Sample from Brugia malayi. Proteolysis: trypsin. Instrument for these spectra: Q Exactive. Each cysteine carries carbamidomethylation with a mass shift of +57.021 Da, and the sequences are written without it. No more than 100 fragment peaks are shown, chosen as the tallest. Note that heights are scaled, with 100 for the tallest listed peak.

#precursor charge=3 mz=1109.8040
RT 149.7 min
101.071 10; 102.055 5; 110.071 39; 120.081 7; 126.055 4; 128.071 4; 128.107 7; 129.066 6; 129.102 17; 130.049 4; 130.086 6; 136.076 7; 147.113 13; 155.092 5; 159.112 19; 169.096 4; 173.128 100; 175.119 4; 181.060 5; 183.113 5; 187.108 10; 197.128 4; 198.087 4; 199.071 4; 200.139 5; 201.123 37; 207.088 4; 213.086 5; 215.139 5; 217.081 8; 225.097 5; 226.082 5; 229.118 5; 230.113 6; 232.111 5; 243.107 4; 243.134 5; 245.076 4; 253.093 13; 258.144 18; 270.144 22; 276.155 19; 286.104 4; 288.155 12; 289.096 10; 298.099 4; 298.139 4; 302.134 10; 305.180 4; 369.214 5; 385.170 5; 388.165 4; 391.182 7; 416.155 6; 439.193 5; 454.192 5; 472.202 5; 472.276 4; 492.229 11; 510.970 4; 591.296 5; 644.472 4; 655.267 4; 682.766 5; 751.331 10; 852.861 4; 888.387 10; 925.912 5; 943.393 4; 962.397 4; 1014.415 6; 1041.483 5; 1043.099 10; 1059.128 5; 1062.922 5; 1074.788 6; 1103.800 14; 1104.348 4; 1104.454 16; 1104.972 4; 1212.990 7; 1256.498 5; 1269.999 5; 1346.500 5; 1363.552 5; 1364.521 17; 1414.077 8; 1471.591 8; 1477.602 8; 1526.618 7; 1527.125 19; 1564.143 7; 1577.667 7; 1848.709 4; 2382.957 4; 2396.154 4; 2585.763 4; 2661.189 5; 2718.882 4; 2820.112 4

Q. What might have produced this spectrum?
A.
* SISVDTSVDHYMQCQVLSNCDHCVTDEK (0.99)

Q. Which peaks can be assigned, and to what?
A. 147.113 (y1) | 276.155 (y2) | 391.182 (y3) | 492.229 (y4) | 591.296 (y5) | 751.331 (y6) | 888.387 (y7) | 1364.521 (y11) | 682.766 (y11^2) | 1477.602 (y12) | 852.861 (y14^2) | 1269.999 (y20^2) | 1564.143 (y26^2) | 1043.099 (y26^3) | 201.123 (b2) | 288.155 (b3) | 1041.483 (b10) | 925.912 (b16^2) | 1526.618 (b26^2) | 129.102 (y1-H2O) | 130.086 (y1-NH3) | 258.144 (y2-H2O) | 1346.500 (y11-H2O) | 183.113 (b2-H2O) | 270.144 (b3-H2O) | 369.214 (b4-H2O) | 173.128 (a2) | 1103.800 (parent-H2O^3) | 159.112 (SV-CO internal) | 169.096 (SV-H2O internal) | 187.108 (SV internal) | 199.071 (DT-H2O internal) | 217.081 (DT internal) | 225.097 (DH-CO internal) | 245.076 (DE internal) | 253.093 (DH internal) | 289.096 (QC internal) | 302.134 (SVD internal) | 388.165 (CQV internal) | 416.155 (DHY internal) | 439.193 (SVDH internal) | 101.071 (imm(Q)) | 102.055 (imm(E)) | 110.071 (imm(H)) | 136.076 (imm(Y)) | 1527.125 (b26^2+i)